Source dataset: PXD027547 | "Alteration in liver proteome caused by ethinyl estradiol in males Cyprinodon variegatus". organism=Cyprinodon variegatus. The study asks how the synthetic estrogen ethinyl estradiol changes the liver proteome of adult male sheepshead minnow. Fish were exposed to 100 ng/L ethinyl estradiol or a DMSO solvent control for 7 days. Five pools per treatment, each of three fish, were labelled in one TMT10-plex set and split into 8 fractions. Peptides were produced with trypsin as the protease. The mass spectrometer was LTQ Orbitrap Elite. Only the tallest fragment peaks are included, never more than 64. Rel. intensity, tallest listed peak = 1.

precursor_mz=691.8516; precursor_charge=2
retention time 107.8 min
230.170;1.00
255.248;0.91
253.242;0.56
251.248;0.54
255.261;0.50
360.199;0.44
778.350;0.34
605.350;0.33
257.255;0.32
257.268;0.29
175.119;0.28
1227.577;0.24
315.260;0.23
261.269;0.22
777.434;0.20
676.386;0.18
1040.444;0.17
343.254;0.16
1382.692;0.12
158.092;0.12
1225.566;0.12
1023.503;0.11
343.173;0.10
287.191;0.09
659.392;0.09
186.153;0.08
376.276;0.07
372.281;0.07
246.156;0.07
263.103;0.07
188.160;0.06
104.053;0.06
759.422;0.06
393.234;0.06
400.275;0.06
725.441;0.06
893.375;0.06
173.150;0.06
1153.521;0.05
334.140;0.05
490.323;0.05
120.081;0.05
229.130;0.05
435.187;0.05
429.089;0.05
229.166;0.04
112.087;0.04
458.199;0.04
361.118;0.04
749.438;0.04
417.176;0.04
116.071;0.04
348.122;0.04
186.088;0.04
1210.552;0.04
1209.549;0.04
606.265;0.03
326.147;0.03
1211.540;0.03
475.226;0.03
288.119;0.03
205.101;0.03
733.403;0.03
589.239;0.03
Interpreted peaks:
y_1+ +R: 175.12
y_2+ +A: 246.16
y_3+ +N: 360.20
y_4+ +D: 475.23
y_5+ +M: 606.27
y_7+ +AT: 778.35
y_8+ +D: 893.38
y_9+ +F: 1040.44
b_1+ +[+229.1629]-I: 343.25
b_2+ +F: 490.32
b_3+ +D: 605.35
b_4+ +A: 676.39
b_5+ +T: 777.43
b_7+ +MD: 1023.50
y_1-NH3+: 158.09
y_2-NH3+: 229.13
y_3-NH3+: 343.17
y_4-NH3+: 458.20
y_5-NH3+: 589.24
b_5-H2O+: 759.42
a_1+: 315.26
a_5+: 749.44
precursor+: 1382.69
internal-DAT: 288.12
internal-FDA: 334.14
internal-TMD: 348.12
internal-MDN: 361.12
internal-FDAT: 435.19
immonium M: 104.05
immonium R-NH3: 112.09
immonium F: 120.08
tag ion: 230.17
What it could be:
* [+229.1629]-IFDATMDNAR 0.99
Chemical formula: C56[13C]4H96N15[15N]O19S; Share of listed intensity explained: 48%; Backbone bonds with an ion: 9 of 9; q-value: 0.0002; Source protein: Keratin 18a, tandem duplicate 1 (A0A3Q2DAG1); Protein positions: 146-155; Organism: Cyprinodon variegatus; Neutral mass: 1381.689 Da; Order not fixed by the main ion series: none